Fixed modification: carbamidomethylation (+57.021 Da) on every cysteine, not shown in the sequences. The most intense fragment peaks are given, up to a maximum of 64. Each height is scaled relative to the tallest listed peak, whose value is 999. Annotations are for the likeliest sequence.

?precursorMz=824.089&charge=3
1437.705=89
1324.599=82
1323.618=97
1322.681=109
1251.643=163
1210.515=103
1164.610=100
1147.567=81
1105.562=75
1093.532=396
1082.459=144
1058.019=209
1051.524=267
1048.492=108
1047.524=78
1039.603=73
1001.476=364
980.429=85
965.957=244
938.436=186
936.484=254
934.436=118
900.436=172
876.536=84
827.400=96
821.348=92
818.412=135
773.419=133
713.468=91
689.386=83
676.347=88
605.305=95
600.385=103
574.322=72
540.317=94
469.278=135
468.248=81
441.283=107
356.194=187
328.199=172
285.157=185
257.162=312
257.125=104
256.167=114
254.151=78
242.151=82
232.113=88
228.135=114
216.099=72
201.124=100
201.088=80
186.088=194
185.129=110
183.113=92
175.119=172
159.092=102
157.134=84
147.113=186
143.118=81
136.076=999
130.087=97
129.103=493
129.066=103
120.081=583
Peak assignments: 147.113 y1, 468.248 y4, 605.305 y5, 676.347 y6, 938.436 y8, 1051.524 y9, 1164.610 y10, 1251.643 y11, 1322.681 y12, 1437.705 y13, 900.436 y16 2+, 965.957 y17 2+, 1001.476 y18 2+, 1058.019 y19 2+, 1093.532 y20 2+, 129.066 b2, 186.088 b3, 285.157 b4, 356.194 b5, 469.278 b6, 540.317 b7, 129.103 y1-H2O, 130.087 y1-NH3, 257.162 a4, 328.199 a5, 441.283 a6, 157.134 int. AL-CO, 183.113 int. SI-H2O, 185.129 int. AL, 201.124 int. SI, 216.099 int. NT, 228.135 int. AGV, 256.167 int. ALA, 120.081 immonium F
Shortlist:
1) GAGVALAMFNTDASIIDFAHSSFK (near certain)
Intensity explained: 61%
Backbone bonds with an ion: 17 of 23
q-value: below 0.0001
Precursor neutral mass: 2469.245 Da

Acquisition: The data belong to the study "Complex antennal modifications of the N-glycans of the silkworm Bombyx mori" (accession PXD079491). The analysed material came from Bombyx mori. Conditions of this sample: extract: HILIC glycopeptide enrichment, trypsin in-solution digest. Enzymatic digestion was performed using trypsin. The mass spectrometer used was Q Exactive HF, with HCD as the fragmentation method.